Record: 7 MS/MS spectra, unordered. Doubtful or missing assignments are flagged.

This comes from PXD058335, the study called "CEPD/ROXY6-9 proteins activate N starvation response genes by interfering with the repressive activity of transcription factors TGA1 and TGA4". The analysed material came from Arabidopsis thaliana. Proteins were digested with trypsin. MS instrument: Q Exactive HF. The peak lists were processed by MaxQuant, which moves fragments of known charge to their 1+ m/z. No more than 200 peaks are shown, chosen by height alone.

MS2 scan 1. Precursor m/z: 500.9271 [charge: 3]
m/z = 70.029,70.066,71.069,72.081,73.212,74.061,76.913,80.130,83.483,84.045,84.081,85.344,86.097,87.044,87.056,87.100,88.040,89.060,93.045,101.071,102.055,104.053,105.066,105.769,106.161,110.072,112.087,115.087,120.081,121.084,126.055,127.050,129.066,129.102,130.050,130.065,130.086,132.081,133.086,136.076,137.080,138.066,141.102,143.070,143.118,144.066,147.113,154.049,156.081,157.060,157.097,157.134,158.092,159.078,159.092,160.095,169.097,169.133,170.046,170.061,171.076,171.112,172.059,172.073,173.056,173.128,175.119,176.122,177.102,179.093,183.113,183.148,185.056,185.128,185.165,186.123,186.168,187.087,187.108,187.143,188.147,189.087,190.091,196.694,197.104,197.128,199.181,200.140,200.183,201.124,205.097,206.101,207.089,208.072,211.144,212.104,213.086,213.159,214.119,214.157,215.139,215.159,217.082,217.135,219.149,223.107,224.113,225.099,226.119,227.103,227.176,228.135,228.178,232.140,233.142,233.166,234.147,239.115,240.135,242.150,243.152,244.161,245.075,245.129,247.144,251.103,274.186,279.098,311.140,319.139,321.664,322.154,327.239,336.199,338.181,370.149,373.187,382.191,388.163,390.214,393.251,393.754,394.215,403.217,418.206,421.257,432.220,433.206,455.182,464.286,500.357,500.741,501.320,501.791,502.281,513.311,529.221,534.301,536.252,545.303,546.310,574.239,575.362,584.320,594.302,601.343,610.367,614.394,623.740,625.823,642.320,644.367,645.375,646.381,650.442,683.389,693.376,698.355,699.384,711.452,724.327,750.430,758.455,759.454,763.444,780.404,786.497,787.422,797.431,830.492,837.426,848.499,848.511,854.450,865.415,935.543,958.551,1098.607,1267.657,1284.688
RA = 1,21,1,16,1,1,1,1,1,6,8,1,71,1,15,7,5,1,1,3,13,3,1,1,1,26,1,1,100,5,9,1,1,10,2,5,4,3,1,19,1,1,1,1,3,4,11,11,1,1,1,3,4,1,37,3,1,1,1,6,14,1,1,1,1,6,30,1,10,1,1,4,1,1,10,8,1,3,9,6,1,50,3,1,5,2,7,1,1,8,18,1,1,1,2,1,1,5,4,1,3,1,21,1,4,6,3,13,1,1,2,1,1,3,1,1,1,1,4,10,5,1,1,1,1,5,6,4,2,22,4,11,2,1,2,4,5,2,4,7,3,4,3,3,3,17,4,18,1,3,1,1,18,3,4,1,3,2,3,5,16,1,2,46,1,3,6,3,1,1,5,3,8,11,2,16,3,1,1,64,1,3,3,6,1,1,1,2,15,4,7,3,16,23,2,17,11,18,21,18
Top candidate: SEWYSHPNLLVR
How sure: high
Elemental formula: C69H101N19O19 | Explained intensity: 39% | Neutral mass: 1499.759 Da
Ions assigned: [(70.066, "immonium P"), (71.069, "immonium P 13C"), (72.081, "immonium V"), (84.045, "immonium E-H2O"), (86.097, "immonium L/I"), (87.056, "immonium N"), (87.100, "immonium L/I 13C"), (102.055, "immonium E"), (110.072, "immonium H"), (112.087, "immonium R-NH3"), (136.076, "immonium Y"), (137.080, "immonium Y 13C"), (158.092, "y1-NH3"), (159.092, "immonium W"), (160.095, "immonium W 13C"), (175.119, "y1"), (176.122, "y1 13C"), (189.087, "a2"), (190.091, "a2 13C"), (217.082, "b2"), (274.186, "y2"), (370.149, "int(YSH-H2O)"), (388.163, "int(YSH)"), (574.239, "int(WYSH)"), (614.394, "y5"), (711.452, "y6"), (848.511, "y7"), (935.543, "y8"), (1098.607, "y9"), (1267.657, "y10-NH3"), (1284.688, "y10")]

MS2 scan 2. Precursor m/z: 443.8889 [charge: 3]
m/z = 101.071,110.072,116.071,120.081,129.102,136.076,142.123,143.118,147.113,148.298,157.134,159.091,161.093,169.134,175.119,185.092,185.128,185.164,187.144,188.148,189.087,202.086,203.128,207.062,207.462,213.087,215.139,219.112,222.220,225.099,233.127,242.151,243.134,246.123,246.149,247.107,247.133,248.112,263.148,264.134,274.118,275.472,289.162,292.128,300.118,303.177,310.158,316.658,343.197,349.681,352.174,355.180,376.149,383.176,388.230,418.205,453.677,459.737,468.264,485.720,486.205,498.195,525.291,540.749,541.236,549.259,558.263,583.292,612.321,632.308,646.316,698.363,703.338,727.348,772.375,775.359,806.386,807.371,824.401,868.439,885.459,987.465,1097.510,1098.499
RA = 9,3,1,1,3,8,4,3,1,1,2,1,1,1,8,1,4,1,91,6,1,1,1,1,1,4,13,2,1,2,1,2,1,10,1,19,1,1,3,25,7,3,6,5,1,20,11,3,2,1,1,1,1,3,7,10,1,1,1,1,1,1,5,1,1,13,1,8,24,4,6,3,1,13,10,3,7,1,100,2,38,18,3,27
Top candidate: TIQYPDSHVNR
How sure: high
Elemental formula: C57H88N18O19 | Explained intensity: 67% | Neutral mass: 1328.645 Da
Ions assigned: [(101.071, "immonium Q"), (110.072, "immonium H"), (136.076, "immonium Y"), (175.119, "y1"), (185.092, "int(PD-CO)"), (187.144, "a2"), (188.148, "a2 13C"), (213.087, "int(PD)"), (215.139, "b2"), (225.099, "int(SH)"), (242.151, "int(IQ)"), (263.148, "y4++"), (264.134, "int(QY-CO)"), (289.162, "y2"), (292.128, "int(QY)"), (300.118, "int(PDS)"), (343.197, "b3"), (376.149, "int(YPD)"), (388.230, "y3"), (485.720, "y8-NH3++"), (525.291, "y4"), (549.259, "y9-H2O++"), (558.263, "y9++"), (612.321, "y5"), (727.348, "y6"), (806.386, "y7-H2O"), (807.371, "y7-NH3"), (824.401, "y7"), (987.465, "y8"), (1097.510, "y9-H2O"), (1098.499, "y9-NH3")]

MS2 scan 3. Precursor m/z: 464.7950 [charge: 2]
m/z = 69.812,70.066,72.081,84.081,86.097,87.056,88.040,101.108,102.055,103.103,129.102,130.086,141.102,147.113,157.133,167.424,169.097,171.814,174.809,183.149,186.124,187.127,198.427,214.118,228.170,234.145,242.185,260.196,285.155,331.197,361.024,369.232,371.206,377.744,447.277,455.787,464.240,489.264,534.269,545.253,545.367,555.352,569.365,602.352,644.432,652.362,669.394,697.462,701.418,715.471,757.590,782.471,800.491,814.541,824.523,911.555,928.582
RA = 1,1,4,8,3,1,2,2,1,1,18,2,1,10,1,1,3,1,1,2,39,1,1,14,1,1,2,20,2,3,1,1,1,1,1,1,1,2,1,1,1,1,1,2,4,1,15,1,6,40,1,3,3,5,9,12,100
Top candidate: KVVISAPSK
How sure: fairly high
Elemental formula: C42H77N11O12 | Explained intensity: 47% | Neutral mass: 927.575 Da
Ions assigned: [(70.066, "immonium P"), (72.081, "immonium V"), (84.081, "immonium K-NH3"), (86.097, "immonium L/I"), (101.108, "a1"), (129.102, "y1-H2O"), (130.086, "y1-NH3"), (147.113, "y1"), (228.170, "b2"), (234.145, "y2"), (331.197, "y3"), (455.787, "parent-H2O++"), (489.264, "y5"), (602.352, "y6"), (701.418, "y7"), (782.471, "b8"), (800.491, "y8"), (928.582, "parent")]

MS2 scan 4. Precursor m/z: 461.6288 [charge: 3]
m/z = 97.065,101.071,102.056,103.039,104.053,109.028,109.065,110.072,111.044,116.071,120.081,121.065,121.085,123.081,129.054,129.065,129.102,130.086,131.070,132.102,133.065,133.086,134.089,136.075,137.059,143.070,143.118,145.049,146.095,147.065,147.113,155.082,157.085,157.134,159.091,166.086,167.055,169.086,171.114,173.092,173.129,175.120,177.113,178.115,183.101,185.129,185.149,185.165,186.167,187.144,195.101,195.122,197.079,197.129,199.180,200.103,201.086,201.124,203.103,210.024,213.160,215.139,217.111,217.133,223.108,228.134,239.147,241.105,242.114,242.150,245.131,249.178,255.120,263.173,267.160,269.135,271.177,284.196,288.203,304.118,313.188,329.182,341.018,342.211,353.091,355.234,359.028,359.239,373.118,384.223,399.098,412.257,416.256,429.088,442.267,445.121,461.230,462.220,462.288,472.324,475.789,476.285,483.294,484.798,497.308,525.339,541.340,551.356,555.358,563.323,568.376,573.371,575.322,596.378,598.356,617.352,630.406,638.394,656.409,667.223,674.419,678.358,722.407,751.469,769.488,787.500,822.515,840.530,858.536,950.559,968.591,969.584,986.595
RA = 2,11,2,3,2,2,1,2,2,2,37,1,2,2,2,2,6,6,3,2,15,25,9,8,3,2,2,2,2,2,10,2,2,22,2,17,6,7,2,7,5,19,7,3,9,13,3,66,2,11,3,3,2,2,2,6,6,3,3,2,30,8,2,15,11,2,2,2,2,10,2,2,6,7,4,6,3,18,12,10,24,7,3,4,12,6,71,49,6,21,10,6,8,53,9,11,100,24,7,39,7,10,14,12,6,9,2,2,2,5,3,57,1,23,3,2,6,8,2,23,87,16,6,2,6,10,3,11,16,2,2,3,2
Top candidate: IVAIQALTTIAIR
How sure: high
Elemental formula: C63H115N17O17 | Explained intensity: 39% | Neutral mass: 1381.865 Da
Ions assigned: [(101.071, "immonium Q"), (175.120, "y1"), (185.165, "a2"), (186.167, "a2 13C"), (213.160, "b2"), (271.177, "y2-NH3"), (284.196, "b3"), (288.203, "y2"), (313.188, "int(AIQ)"), (342.211, "y3-NH3"), (359.239, "y3"), (384.223, "int(AIQA)"), (412.257, "int(VAIQ)"), (472.324, "y4"), (484.798, "y9-H2O++"), (525.339, "b5"), (541.340, "y10-H2O++"), (555.358, "y5-H2O"), (573.371, "y5"), (596.378, "b6"), (656.409, "y6-H2O"), (674.419, "y6"), (769.488, "y7-H2O"), (787.500, "y7"), (840.530, "y8-H2O"), (858.536, "y8"), (968.591, "y9-H2O"), (986.595, "y9")]

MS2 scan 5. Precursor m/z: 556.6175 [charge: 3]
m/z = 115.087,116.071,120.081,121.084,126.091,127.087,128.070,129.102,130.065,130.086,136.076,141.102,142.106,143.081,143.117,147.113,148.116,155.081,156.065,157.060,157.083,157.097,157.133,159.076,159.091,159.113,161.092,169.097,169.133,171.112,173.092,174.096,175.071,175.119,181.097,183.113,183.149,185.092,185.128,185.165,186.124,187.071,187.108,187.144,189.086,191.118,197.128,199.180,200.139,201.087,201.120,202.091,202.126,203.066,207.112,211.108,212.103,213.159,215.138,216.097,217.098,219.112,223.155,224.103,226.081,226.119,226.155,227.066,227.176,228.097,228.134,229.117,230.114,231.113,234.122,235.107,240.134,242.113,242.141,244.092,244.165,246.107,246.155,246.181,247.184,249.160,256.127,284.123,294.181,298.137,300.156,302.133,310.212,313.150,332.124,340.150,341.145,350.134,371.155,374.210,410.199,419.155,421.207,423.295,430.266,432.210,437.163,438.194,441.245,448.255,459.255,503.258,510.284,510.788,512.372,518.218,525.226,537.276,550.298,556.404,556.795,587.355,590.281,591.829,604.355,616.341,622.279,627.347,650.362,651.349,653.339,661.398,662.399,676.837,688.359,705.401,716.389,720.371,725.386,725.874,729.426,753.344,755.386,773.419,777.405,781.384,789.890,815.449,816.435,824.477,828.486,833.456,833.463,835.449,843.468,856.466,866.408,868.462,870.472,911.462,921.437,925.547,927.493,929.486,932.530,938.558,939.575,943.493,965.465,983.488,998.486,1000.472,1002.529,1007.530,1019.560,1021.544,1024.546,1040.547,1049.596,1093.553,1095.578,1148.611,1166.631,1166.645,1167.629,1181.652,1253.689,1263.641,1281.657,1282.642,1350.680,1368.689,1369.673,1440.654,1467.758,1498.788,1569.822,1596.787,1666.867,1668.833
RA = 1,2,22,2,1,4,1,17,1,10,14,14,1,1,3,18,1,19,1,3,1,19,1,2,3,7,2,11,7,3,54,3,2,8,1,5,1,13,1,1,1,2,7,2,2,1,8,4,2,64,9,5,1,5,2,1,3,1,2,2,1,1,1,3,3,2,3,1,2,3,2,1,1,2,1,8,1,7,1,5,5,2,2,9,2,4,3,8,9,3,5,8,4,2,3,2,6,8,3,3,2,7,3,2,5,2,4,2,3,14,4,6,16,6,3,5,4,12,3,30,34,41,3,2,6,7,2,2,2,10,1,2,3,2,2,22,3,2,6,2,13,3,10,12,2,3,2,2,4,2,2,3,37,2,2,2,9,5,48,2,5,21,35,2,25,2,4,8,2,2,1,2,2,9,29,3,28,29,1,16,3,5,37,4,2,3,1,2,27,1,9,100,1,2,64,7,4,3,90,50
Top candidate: AEVSDFSVQTRPGFK
How sure: high
Elemental formula: C74H114N20O24 | Explained intensity: 45% | Neutral mass: 1666.831 Da
Ions assigned: [(120.081, "immonium F"), (121.084, "immonium F 13C"), (127.087, "int(PG-CO)"), (129.102, "y1-H2O"), (130.086, "y1-NH3"), (147.113, "y1"), (148.116, "y1 13C"), (155.081, "int(PG)"), (159.113, "int(VS-CO)"), (169.097, "int(VS-H2O)"), (173.092, "a2"), (174.096, "a2 13C"), (175.071, "int(SD-CO)"), (187.108, "int(VS)"), (200.139, "int(VQ-CO)"), (201.087, "b2"), (202.091, "b2 13C"), (203.066, "int(SD)"), (207.112, "int(FS-CO)"), (211.108, "int(EV-H2O)"), (212.103, "int(QT-H2O)"), (217.098, "int(FS-H2O)"), (228.134, "int(VQ)"), (229.117, "int(EV)"), (230.114, "int(QT)"), (235.107, "int(FS)"), (284.123, "int(VSD-H2O)"), (294.181, "y2"), (300.156, "b3"), (302.133, "int(VSD)"), (332.124, "int(SDF-H2O)"), (350.134, "int(SDF)"), (437.163, "int(SDFS)"), (448.255, "y4"), (510.284, "y9++"), (510.788, "y9++ 13C"), (604.355, "y5"), (705.401, "y6"), (725.874, "y13-NH3++"), (815.449, "y7-H2O"), (816.435, "y7-NH3"), (833.463, "y7"), (932.530, "y8"), (1002.529, "y9-NH3"), (1019.560, "y9"), (1148.611, "y10-H2O"), (1166.631, "y10"), (1167.629, "y10 13C"), (1263.641, "y11-H2O"), (1281.657, "y11"), (1350.680, "y12-H2O"), (1368.689, "y12"), (1467.758, "y13"), (1596.787, "y14")]

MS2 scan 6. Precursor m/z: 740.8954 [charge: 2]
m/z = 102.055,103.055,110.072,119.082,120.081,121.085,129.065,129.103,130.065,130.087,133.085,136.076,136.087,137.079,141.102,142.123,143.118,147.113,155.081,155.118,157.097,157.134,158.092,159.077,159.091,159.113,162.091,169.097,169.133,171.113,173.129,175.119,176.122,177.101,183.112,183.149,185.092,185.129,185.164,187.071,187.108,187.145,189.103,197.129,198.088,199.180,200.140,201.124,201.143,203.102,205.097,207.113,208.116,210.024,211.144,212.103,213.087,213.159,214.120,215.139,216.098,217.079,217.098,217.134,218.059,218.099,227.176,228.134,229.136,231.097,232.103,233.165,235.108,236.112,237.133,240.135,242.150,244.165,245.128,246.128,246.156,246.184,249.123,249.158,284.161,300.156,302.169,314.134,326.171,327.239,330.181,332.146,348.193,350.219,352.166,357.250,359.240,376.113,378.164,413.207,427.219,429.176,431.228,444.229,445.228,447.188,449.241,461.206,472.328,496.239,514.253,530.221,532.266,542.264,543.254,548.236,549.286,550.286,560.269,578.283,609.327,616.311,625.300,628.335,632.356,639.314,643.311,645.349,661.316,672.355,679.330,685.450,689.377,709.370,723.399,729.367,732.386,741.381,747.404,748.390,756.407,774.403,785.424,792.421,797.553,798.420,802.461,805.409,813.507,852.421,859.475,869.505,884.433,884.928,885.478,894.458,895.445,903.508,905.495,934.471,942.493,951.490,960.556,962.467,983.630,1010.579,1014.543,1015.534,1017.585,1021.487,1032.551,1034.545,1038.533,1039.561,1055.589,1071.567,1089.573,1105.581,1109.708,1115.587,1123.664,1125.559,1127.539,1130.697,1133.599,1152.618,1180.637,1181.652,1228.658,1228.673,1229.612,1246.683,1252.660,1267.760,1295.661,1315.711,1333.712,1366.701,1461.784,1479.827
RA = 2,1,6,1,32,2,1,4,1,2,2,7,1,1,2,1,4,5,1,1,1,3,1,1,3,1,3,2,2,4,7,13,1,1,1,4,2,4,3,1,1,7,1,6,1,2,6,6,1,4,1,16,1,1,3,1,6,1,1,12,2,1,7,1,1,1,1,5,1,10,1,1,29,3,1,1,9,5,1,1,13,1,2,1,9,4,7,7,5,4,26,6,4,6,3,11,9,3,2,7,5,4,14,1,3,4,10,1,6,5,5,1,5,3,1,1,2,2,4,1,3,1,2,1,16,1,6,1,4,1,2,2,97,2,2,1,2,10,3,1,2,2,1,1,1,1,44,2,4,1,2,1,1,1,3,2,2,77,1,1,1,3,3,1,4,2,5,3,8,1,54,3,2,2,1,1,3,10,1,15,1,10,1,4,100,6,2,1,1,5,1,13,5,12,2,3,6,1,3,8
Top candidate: FSITETLGC[+57.0215]ILAR
How sure: high
Elemental formula: C65H109N17O20S | Explained intensity: 69% | Neutral mass: 1479.776 Da
Ions assigned: [(102.055, "immonium E"), (120.081, "immonium F"), (121.085, "immonium F 13C"), (143.118, "int(LG-CO)"), (157.134, "int(LA-CO)"), (158.092, "y1-NH3"), (171.113, "int(LG)"), (173.129, "int(SI-CO)"), (175.119, "y1"), (176.122, "y1 13C"), (183.112, "int(SI-H2O)"), (185.129, "int(LA)"), (187.145, "int(IT-CO)"), (197.129, "int(IT-H2O)"), (199.180, "int(IL-CO)"), (201.124, "int(SI)"), (203.102, "int(TE-CO)"), (207.113, "a2"), (208.116, "a2 13C"), (213.087, "int(TE-H2O)"), (215.139, "int(IT)"), (217.098, "b2-H2O"), (218.059, "int(GC[+57.0215])"), (218.099, "b2-H2O 13C"), (227.176, "int(IL)"), (231.097, "int(TE)"), (235.108, "b2"), (236.112, "b2 13C"), (246.156, "y2"), (284.161, "int(SIT-H2O)"), (302.169, "int(SIT)"), (314.134, "int(TET-H2O)"), (330.181, "b3-H2O"), (332.146, "int(TET)"), (348.193, "b3"), (359.240, "y3"), (431.228, "b4-H2O"), (444.229, "int(LGC[+57.0215]I)"), (445.228, "int(ITET)"), (449.241, "b4"), (472.328, "y4"), (550.286, "a5"), (560.269, "b5-H2O"), (578.283, "b5"), (632.356, "y5"), (661.316, "b6-H2O"), (672.355, "y6-NH3"), (679.330, "b6"), (689.377, "y6"), (732.386, "parent-NH3++"), (774.403, "b7-H2O"), (792.421, "b7"), (802.461, "y7"), (903.508, "y8"), (1014.543, "y9-H2O"), (1015.534, "y9-NH3"), (1032.551, "y9"), (1115.587, "y10-H2O"), (1133.599, "y10"), (1228.673, "y11-H2O"), (1246.683, "y11"), (1315.711, "y12-H2O"), (1333.712, "y12")]

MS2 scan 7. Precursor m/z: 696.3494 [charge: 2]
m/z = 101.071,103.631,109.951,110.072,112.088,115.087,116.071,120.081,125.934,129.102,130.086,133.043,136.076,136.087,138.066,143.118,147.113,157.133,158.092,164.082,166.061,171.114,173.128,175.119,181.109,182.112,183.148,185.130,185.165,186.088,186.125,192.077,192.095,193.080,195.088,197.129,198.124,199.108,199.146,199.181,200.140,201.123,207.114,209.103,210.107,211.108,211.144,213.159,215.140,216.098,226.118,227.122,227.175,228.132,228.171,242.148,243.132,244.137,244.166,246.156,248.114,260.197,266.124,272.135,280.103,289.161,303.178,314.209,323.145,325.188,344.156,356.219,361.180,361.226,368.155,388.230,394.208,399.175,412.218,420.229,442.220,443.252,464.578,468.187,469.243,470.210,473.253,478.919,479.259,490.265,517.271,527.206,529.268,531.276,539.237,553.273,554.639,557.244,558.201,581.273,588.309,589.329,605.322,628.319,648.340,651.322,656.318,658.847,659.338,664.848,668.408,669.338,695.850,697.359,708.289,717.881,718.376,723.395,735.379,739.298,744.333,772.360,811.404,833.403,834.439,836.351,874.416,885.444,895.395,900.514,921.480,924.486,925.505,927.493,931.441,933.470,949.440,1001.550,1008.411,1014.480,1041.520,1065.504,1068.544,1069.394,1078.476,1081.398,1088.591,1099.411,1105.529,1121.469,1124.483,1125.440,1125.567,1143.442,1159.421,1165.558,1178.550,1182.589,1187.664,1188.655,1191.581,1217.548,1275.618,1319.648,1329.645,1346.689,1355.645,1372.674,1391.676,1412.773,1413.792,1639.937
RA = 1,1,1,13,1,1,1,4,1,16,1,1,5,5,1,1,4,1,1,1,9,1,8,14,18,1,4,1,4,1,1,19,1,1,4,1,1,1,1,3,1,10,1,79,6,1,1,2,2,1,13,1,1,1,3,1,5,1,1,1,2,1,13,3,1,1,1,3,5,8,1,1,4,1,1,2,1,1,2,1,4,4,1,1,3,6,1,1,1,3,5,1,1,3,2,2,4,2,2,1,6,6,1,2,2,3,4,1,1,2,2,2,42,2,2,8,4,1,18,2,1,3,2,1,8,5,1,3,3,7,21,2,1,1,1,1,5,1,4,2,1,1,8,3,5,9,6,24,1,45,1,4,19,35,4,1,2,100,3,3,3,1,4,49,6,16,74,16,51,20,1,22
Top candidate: SLLEIQM[+15.9949]EEQR
How sure: medium
Neutral mass: 1390.684 Da
Ions assigned: [(101.071, "immonium Q"), (112.088, "immonium R-NH3"), (158.092, "y1-NH3"), (173.128, "a2"), (175.119, "y1"), (201.123, "b2"), (303.178, "y2"), (314.209, "b3"), (443.252, "b4"), (708.289, "y5"), (772.360, "y6-CH4SO"), (836.351, "y6"), (885.444, "y7-CH4SO"), (931.441, "y7-H2O"), (949.440, "y7"), (1014.480, "y8-CH4SO"), (1078.476, "y8"), (1191.581, "y9"), (1217.548, "b10"), (1391.676, "parent")]